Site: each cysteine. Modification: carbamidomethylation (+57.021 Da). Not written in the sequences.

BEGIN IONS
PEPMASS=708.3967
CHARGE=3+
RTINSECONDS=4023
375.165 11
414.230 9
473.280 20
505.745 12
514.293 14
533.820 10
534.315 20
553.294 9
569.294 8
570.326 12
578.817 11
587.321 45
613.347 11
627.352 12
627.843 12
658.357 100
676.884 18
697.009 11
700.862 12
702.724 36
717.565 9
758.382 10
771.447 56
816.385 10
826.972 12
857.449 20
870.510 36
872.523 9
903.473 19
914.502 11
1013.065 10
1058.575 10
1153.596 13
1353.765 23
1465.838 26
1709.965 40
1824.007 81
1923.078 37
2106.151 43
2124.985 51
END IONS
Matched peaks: y6 658.357; y17 1824.007; y7 771.447; y5 587.321; y16 1709.965; y18 1923.078; precursor-NH3+++ 702.724; y8 870.510; b14 1465.838; y4 473.280; b13++ 676.884; b12++ 627.352; y15++ 826.972; b6 570.326; internal DMK 375.165; y10++ 533.820; b8 816.385; b4 414.230; b6-NH3 553.294; b11-NH3++ 569.294
ID: VTVNGVDMKLPVVLANGQIR, probability 99%
Elemental formula: C93H163N27O27S
Monoisotopic mass: 2122.1932 Da
Precursor error: -11.8 ppm
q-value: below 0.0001
Protein: IgGFc-binding protein (FCGBP, Q9Y6R7)
Organism: Homo sapiens

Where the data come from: The peptides result from digestion with trypsin.